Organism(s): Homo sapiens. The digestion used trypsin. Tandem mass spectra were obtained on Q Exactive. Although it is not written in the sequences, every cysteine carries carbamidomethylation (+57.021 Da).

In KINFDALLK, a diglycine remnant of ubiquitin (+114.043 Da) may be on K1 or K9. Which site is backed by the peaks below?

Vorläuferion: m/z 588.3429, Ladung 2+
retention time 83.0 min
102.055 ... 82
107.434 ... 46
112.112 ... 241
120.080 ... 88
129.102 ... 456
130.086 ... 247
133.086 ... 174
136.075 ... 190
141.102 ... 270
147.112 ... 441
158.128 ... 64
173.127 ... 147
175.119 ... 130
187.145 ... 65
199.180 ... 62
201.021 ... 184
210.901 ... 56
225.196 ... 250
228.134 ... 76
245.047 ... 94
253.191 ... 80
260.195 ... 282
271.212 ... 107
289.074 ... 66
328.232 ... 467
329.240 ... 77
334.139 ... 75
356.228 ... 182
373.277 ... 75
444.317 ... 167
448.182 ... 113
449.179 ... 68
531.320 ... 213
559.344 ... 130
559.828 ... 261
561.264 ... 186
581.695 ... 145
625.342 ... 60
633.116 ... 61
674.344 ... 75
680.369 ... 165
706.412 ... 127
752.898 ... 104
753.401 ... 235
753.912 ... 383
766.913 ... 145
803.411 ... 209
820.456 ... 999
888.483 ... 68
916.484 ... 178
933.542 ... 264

So it is K1: K(gg)INFDALLK. The assignment to K1 agrees with y1 at 147.112, y2 at 260.195 and y8 at 933.542, while the assignment to K9 does not.

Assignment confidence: 0.99
Identified fragments:
120.080 → immonium F
129.102 → y1-H2O
130.086 → y1-NH3
147.112 → y1
228.134 → IN internal
260.195 → y2
328.232 → a2
334.139 → FDA internal
356.228 → b2
373.277 → y3
444.317 → y4
448.182 → NFDA internal
559.344 → y5
706.412 → y6
803.411 → b6
820.456 → y7
916.484 → b7
933.542 → y8